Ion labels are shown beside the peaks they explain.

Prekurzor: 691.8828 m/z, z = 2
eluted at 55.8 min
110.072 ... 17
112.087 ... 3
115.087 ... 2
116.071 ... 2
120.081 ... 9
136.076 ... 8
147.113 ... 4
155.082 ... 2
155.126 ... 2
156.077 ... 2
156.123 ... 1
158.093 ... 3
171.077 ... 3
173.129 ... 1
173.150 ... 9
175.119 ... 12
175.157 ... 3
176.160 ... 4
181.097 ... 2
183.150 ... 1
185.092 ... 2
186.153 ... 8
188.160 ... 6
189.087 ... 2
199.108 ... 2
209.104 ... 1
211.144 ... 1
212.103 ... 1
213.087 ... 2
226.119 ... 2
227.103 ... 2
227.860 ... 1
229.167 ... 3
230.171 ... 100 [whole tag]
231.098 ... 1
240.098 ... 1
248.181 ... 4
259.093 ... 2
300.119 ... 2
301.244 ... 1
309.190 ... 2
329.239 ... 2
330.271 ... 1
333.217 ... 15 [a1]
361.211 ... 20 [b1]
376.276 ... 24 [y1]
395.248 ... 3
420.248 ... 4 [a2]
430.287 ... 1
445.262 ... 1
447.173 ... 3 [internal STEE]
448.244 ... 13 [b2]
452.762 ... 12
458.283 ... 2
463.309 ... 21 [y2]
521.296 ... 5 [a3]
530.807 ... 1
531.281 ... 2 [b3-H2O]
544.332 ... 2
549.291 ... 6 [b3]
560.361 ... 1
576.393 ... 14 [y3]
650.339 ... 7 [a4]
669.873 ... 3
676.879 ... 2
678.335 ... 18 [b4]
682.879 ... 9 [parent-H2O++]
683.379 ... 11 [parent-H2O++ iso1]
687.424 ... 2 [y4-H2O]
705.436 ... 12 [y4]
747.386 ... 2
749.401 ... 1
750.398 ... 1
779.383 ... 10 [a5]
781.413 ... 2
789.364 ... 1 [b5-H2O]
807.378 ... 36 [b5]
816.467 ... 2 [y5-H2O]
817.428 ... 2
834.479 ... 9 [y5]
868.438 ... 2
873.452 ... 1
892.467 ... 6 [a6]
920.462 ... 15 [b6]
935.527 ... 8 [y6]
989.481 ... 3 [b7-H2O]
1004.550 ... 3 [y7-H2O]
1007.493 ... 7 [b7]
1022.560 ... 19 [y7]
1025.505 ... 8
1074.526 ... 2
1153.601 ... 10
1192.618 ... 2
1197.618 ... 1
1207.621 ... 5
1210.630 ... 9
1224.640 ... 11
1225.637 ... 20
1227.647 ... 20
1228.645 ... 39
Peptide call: (tmt)-MSTEELSK(tmt)
Reliability: secure, 99%
Modified residues: a TMT 6/10/11-plex tag on the N-terminus and a TMT 6/10/11-plex tag on K8
Elemental formula: C53[13C]8H105N11[15N]2O20S
Calculated monoisotopic mass: 1381.7529 Da
Cleavages seen: 7 of 7
Species: Drosophila melanogaster
Order taken from the database: none

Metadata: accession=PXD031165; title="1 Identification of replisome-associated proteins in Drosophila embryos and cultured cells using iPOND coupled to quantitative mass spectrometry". Origin (species): Drosophila melanogaster. Experimental condition: extract: iPOND streptavidin pull-down of EdU-labelled nascent chromatin; multiplexed conditions: EdU pulse and thymidine chase replicates. Protein digestion was performed with trypsin. Fragmentation method: HCD.